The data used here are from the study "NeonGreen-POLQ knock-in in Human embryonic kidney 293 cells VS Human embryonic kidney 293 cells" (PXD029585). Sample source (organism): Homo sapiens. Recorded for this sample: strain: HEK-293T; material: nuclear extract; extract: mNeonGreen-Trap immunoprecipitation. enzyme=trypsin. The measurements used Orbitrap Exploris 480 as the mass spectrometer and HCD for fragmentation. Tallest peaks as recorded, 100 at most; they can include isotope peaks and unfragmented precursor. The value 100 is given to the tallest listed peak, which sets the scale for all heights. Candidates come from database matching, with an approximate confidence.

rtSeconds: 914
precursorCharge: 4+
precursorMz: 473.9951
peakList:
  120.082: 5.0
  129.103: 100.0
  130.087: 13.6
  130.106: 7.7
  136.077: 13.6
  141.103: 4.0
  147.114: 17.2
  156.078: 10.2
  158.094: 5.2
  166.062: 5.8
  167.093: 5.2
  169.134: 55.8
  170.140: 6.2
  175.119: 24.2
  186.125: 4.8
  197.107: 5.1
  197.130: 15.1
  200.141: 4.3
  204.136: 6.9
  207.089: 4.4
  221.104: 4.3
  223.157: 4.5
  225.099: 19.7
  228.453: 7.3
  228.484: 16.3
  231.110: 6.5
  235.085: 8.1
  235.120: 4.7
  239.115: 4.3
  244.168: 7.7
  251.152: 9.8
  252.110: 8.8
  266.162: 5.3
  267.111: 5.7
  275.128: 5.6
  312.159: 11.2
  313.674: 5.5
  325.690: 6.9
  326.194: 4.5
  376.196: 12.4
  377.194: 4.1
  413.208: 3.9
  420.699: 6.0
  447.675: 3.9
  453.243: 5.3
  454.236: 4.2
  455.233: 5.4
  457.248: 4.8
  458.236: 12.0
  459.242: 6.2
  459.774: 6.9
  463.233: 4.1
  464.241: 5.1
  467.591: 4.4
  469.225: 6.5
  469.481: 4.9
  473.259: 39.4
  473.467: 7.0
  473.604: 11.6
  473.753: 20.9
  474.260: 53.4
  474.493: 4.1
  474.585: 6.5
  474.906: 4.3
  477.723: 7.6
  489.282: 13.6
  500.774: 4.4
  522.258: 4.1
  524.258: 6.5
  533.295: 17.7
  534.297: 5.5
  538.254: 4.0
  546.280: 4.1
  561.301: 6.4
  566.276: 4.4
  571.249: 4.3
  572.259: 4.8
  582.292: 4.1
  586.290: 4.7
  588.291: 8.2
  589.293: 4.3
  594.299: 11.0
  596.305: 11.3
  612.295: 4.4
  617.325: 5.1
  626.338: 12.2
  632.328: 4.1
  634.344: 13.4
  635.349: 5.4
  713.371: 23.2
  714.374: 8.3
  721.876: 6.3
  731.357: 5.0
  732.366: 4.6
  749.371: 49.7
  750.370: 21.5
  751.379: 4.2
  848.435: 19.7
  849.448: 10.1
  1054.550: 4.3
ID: INSHHLHNNISHINSR (0.99)
Modifications: none | Precursor error: -0.0 ppm | Bond coverage: 7 of 15 | From protein: Integrator complex subunit 6-like (INTS6L, Q5JSJ4) | Residues: 843-858 | Taxon: Homo sapiens
Annotation:
* 158.094 = y(1)-NH3
* 175.119 = y(1)
* 200.141 = a(2)
* 313.674 = y(5) 2+
* 376.196 = y(3)
* 489.282 = y(4)
* 572.259 = b(5)-NH3
* 582.292 = b(10)-NH3 2+
* 596.305 = y(10) 2+
* 626.338 = y(5)
* 713.371 = y(6)
* 714.374 = y(6) iso1
* 1054.550 = y(9)